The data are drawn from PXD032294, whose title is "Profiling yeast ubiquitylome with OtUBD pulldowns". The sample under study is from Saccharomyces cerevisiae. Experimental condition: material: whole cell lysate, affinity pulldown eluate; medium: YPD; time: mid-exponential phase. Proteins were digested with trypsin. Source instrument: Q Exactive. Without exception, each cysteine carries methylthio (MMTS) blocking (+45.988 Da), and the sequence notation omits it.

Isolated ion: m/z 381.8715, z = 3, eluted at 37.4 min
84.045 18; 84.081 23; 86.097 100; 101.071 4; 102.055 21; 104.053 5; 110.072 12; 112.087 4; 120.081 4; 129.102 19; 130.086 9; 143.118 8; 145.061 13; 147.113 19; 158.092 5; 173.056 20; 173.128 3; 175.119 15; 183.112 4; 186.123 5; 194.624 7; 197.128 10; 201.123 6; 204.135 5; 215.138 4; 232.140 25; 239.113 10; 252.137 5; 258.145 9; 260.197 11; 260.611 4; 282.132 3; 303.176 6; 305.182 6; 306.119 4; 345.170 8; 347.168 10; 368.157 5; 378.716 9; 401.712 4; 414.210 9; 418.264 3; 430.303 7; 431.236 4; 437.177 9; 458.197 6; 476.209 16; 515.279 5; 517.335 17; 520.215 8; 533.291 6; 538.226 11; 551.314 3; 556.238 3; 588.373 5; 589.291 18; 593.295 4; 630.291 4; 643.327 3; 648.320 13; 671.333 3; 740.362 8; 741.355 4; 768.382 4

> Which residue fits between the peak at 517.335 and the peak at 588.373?
With a residue mass of 71.037, alanine (A) matches the gap of 71.038.

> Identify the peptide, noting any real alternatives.
HTESTASGIIK
ID confidence: secure, 99%

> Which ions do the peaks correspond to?
| m/z | ion |
|---|---|
| 147.113 | y1 |
| 260.197 | y2 |
| 430.303 | y4 |
| 517.335 | y5 |
| 588.373 | y6 |
| 239.113 | b2 |
| 368.157 | b3 |
| 556.238 | b5 |
| 129.102 | y1-H2O |
| 130.086 | y1-NH3 |
| 437.177 | b4-H2O |
| 538.226 | b5-H2O |
| 258.145 | SGI internal |
| 84.045 | E-H2O immonium |
| 84.081 | K-NH3 immonium |
| 86.097 | L/I immonium |
| 102.055 | E immonium |
| 110.072 | H immonium |